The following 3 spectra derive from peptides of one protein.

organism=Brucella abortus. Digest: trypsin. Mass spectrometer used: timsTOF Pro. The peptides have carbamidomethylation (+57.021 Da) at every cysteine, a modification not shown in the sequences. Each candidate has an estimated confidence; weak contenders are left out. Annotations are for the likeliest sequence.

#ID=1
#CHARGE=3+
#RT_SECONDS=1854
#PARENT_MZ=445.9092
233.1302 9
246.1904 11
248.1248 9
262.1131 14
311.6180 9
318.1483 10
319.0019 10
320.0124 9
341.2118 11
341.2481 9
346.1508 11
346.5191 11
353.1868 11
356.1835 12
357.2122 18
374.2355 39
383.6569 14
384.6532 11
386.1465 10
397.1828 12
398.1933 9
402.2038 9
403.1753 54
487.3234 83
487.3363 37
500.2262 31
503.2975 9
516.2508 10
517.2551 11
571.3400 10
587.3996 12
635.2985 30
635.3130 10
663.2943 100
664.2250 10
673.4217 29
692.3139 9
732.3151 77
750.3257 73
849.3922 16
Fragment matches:
y4-NH3+: 357.2122
y4+: 374.2355
b3-NH3+: 386.1465
b3+: 403.1753
y5+: 487.3234
b4+: 500.2262
a5+: 635.2985
b5+: 663.2943
y7+: 673.4217
b6-H2O+: 732.3151
b6+: 750.3257
b7+: 849.3922
Sequence: MRDPYSVLGVAK
Probability correct: 99%

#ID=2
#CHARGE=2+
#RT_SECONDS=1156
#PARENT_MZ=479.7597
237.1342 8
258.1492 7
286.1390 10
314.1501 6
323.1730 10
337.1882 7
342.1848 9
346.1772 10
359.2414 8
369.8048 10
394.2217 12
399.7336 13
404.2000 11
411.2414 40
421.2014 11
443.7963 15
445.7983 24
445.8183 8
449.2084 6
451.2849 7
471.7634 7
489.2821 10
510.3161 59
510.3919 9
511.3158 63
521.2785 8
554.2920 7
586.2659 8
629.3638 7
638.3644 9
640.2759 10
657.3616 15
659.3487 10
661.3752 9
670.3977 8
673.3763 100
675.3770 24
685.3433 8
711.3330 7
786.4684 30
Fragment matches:
VH internal: 237.1342
a3+: 258.1492
b3+: 286.1390
y5++: 337.1882
y3-NH3+: 394.2217
y3+: 411.2414
b4+: 449.2084
y4+: 510.3161
y5+: 673.3763
b6+: 685.3433
y6+: 786.4684
Sequence: GDLYVHVR
Probability correct: 99%

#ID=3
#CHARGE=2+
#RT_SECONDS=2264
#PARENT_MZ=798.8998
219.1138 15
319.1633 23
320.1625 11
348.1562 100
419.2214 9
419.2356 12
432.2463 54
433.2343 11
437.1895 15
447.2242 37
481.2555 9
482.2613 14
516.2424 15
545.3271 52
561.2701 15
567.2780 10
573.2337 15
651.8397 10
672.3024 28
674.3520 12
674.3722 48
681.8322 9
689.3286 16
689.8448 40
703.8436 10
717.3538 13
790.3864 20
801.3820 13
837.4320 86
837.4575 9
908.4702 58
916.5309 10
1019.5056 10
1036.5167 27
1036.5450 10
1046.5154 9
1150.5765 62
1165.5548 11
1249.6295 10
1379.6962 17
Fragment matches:
b2+: 219.1138
y3+: 319.1633
a3+: 320.1625
b3+: 348.1562
y7++: 419.2214
y4+: 432.2463
b4+: 447.2242
y5+: 545.3271
b5+: 561.2701
y10-NH3++: 567.2780
b6-NH3+: 672.3024
y6+: 674.3722
b6+: 689.3286
y12++: 689.8448
precursor-NH3++: 790.3864
y7+: 837.4320
y8+: 908.4702
y9-NH3+: 1019.5056
y9+: 1036.5450
y10+: 1150.5765
b10+: 1165.5548
y11+: 1249.6295
Sequence: FAEVNQAYEIIGDK
Probability correct: 99%

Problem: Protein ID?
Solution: Chaperone protein DnaJ, hypothetical (BruAb1_0441, Q57EU7).

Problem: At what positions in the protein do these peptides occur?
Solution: MRDPYSVLGVAK (1-12), FAEVNQAYEIIGDK (45-58), GDLYVHVR (285-292).

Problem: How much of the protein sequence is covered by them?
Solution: Residues covered: 34; residues in the protein: 313; coverage: 11%.